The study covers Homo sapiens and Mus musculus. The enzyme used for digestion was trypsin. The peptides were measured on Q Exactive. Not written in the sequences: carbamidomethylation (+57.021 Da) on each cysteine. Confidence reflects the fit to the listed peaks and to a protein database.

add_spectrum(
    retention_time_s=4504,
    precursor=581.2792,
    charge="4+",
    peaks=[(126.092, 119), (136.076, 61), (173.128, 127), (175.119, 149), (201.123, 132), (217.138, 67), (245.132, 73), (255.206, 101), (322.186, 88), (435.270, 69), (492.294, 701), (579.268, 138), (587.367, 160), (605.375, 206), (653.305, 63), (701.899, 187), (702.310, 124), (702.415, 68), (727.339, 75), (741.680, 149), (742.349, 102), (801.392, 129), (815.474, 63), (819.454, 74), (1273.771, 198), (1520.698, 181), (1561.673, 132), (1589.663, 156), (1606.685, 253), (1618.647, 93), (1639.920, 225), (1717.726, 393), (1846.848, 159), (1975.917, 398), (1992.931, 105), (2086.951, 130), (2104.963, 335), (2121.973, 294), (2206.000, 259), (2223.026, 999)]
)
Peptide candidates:
1. VTEQESKPVQMMYQIGLFR with a calcium ion in place of two protons (+37.947 Da) (unlocalised) (highly likely, 90%)
Source protein: Ovalbumin (SERPINB14, P01012)
Precursor neutral mass: 2321.088 Da
Annotation: 175.119 y1 | 322.186 y2 | 435.270 y3 | 492.294 y4 | 605.375 y5 | 1992.931 y16 | 2121.973 y17 | 2223.026 y18 | 741.680 y18+++ | 201.123 b2 | 1589.663 b13 | 1717.726 b14 | 1846.848 y15-H2O | 1975.917 y16-NH3 | 2104.963 y17-NH3 | 2206.000 y18-NH3 | 173.128 a2 | 1561.673 a13 | 136.076 immonium Y